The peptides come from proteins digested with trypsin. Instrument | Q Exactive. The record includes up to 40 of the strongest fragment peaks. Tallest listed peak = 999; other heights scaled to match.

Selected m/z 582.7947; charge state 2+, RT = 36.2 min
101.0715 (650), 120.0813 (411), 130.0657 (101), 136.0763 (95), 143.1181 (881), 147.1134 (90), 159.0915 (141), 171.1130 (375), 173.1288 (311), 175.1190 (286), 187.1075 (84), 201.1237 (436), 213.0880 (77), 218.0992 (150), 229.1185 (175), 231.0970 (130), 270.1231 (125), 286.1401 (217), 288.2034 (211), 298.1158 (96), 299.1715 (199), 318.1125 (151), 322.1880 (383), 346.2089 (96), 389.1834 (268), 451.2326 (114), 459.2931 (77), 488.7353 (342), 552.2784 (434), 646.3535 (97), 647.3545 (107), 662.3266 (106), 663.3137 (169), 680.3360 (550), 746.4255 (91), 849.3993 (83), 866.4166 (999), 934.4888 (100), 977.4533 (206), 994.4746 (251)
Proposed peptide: GLQWQTEFR (99%)
Mods: none
Molecular formula: C53H77N15O15
Error: +2.1 ppm
Share of listed intensity explained: 68%
Backbone bonds with an ion: 7 of 8
Observed mass: 1163.575 Da
Order taken from the database: G1-L2
Peaks accounted for: {"Imm-Q": 101.0715, "Imm-F": 120.0813, "a2": 143.1181, "Imm-W": 159.0915, "b2": 171.1130, "y1": 175.1190, "internal-TE-H2O": 213.0880, "internal-TE": 231.0970, "b3": 299.1715, "y2": 322.1880, "y3": 451.2326, "y7-H2O++": 488.7353, "y4": 552.2784, "y5-H2O": 662.3266, "y5-NH3": 663.3137, "y5": 680.3360, "y6": 866.4166, "y7-NH3": 977.4533, "y7": 994.4746}